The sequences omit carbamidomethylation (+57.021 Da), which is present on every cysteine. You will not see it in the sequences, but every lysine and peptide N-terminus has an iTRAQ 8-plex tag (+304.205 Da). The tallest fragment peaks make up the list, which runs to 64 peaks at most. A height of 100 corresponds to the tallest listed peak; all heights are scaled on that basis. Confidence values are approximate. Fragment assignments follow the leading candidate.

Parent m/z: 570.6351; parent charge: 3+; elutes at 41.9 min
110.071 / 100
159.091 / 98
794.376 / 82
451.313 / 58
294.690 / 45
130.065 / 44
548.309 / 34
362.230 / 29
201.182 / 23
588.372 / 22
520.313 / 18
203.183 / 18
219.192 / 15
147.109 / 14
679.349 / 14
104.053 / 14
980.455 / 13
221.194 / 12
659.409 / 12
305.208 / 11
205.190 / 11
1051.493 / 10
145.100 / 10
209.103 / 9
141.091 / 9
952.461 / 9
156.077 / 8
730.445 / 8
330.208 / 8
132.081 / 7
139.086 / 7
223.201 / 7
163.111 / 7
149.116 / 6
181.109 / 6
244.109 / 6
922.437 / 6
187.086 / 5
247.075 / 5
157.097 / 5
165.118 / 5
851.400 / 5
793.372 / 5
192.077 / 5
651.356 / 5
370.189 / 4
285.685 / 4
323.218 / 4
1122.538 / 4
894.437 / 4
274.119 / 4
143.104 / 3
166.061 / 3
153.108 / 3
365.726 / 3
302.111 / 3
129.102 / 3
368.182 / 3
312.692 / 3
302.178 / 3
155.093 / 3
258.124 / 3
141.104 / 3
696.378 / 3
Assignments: 104.053 is immonium M | 110.071 is immonium H | 159.091 is immonium W | 181.109 is internal AH-28 | 209.103 is internal AH | 247.075 is internal MD | 258.124 is internal WA | 294.690 is y2^2 | 302.111 is internal DW | 305.208 is cleaved tag | 330.208 is y3^2 | 362.230 is b1 | 365.726 is y4^2 | 451.313 is y1 | 520.313 is a2 | 548.309 is b2 | 588.372 is y2 | 651.356 is a3 | 659.409 is y3 | 679.349 is b3 | 730.445 is y4 | 794.376 is b4 | 952.461 is a5 | 980.455 is b5 | 1051.493 is b6
Best candidate: GWMDWAAHK
Assignment confidence: almost certain
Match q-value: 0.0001
Organism: Capra hircus
Order not fixed by the main ion series: none

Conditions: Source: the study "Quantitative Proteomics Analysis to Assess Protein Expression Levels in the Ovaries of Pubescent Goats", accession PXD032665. The biological material was derived from Capra hircus. Recorded for this sample: strain: Anhui white goat; material: ovary; itraq mix: prepubertal and pubertal ovaries. The protease here was trypsin. Tandem mass spectra were obtained on Q Exactive HF.